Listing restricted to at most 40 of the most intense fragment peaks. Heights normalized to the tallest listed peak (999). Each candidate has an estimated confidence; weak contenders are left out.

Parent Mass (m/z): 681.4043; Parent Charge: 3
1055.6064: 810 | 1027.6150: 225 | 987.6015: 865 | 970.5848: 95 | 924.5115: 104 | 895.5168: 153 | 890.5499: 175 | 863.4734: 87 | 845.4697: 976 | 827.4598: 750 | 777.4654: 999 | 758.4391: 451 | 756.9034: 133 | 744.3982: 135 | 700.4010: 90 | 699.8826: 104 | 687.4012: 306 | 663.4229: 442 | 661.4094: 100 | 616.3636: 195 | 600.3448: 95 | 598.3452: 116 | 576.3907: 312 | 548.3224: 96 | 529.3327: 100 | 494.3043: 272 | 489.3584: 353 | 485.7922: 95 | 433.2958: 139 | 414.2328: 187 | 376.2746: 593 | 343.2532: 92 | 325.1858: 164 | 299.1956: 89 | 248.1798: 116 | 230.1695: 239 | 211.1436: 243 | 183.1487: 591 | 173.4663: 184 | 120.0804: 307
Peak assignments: 376.2746 [y1] | 489.3584 [y2] | 576.3907 [y3] | 663.4229 [y4] | 777.4654 [y5] | 890.5499 [y6] | 987.6015 [y7] | 494.3043 [y7++] | 343.2532 [b1] | 529.3327 [b2] | 616.3636 [b3] | 687.4012 [b4] | 758.4391 [b5] | 845.4697 [b6] | 1055.6064 [b8] | 485.7922 [y7-NH3++] | 827.4598 [b6-H2O] | 924.5115 [b7-H2O] | 1027.6150 [a8] | 183.1487 [PI-CO internal] | 211.1436 [PI internal] | 325.1858 [PIN internal] | 230.1695 [cleaved tag]
Leading candidate: [TMT6plex]-LWSAASPIPINSSIK[TMT6plex]
How sure: 0.99
Other contenders: none
Modified residues: a TMT 6/10/11-plex tag on the N-terminus and a TMT 6/10/11-plex tag on K15
Chemical formula: C89[13C]8H158N20[15N]2O25
Calculated monoisotopic mass: 2041.1978 Da
Mass error: -3.3 ppm
Explained intensity: 81%
Bonds covered: 13 of 14
Source protein: Ubiquitin carboxyl-terminal hydrolase-like protein (CTHT_0026420, G0S6J3)
Organism: Chaetomium thermophilum
Order not fixed by the main ion series: P7-I8

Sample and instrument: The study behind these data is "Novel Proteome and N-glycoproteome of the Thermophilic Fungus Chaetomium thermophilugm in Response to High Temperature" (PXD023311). Species: Thermochaetoides thermophila. Experimental condition: strain: CGMCC 3.17990; material: mycelium; medium: CCM medium; time: 3 days growth; temperature: 30, 50 and 55 °C mixed in one TMT set; fraction: 16. Proteolysis: trypsin. Peptides were fragmented with HCD and the spectra were recorded on Q Exactive Plus.